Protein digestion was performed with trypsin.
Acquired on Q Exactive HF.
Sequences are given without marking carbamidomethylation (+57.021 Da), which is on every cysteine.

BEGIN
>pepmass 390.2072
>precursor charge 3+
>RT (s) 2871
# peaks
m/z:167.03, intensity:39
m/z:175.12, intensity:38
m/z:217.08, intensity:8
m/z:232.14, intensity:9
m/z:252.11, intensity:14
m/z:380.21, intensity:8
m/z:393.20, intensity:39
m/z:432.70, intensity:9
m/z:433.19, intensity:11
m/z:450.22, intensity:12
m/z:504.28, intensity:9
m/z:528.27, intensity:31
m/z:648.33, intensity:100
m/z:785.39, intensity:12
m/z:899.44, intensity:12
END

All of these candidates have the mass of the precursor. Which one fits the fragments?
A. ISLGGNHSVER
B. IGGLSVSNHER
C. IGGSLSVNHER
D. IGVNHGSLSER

Candidate D, IGVNHGSLSER. Ion types: b and y; matched: 2 for A, 2 for B, 2 for C and 8 for D.

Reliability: 0.99
Labelled peaks:
y1	175.12
y4	504.28
y6	648.33
y7	785.39
y7(2+)	393.20
y8	899.44
y8(2+)	450.22
y10(2+)	528.27
internal SE	217.08
internal NH	252.11